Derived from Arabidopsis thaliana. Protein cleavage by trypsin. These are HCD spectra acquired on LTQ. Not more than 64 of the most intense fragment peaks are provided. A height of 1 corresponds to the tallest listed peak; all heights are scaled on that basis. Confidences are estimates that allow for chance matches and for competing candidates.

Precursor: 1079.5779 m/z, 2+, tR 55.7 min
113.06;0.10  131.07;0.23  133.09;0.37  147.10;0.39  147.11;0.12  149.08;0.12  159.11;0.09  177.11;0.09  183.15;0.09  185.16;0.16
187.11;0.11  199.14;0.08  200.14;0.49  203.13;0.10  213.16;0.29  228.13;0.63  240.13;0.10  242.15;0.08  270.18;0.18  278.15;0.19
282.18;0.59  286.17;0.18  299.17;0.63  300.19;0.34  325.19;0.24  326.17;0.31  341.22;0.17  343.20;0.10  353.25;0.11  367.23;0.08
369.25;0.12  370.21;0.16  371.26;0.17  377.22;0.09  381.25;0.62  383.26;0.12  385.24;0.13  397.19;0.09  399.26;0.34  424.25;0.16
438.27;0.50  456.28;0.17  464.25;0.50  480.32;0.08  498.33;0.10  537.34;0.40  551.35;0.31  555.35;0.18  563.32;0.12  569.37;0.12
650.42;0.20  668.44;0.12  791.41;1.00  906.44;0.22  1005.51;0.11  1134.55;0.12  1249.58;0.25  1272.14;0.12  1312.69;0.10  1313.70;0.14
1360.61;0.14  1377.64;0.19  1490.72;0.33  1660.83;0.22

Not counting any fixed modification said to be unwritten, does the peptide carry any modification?
No, there is none to report.

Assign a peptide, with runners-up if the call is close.
VLSVVGILQDEVDPMVSVMK
Assignment confidence: firm, 99%

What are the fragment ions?
147.11 y1, 159.11 internal SV-CO, 185.16 a2, 187.11 internal SV, 199.14 internal VV, 213.16 b2, 242.15 internal LQ, 270.18 internal VGI, 278.15 y2, 282.18 b3-H2O, 286.17 internal SVV, 300.19 b3, 343.20 internal SVVG, 369.25 internal VVGI, 371.26 a4, 377.22 y3, 381.25 b4-H2O, 383.26 internal VGIL, 399.26 b4, 464.25 y4, 480.32 b5-H2O, 498.33 b5, 537.34 b6-H2O, 555.35 b6, 563.32 y5, 650.42 b7-H2O, 668.44 b7, 791.41 y7, 906.44 y8, 1005.51 y9, 1134.55 y10, 1249.58 y11, 1360.61 y12-NH3, 1377.64 y12, 1490.72 y13, 1660.83 y15

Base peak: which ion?
m/z 791.41 is identified as y7, representing the last 7 residues (PMVSVMK), charge 1+.

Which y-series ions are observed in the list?
y1, y2, y3, y4, y5, y7, y8, y9, y10, y11, y12, y13 and y15.

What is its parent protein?
26S proteasome regulatory subunit 4 homolog A (RPT2A, Q9SZD4), residues 159 to 178 (not unique: other genes encoding it, 3).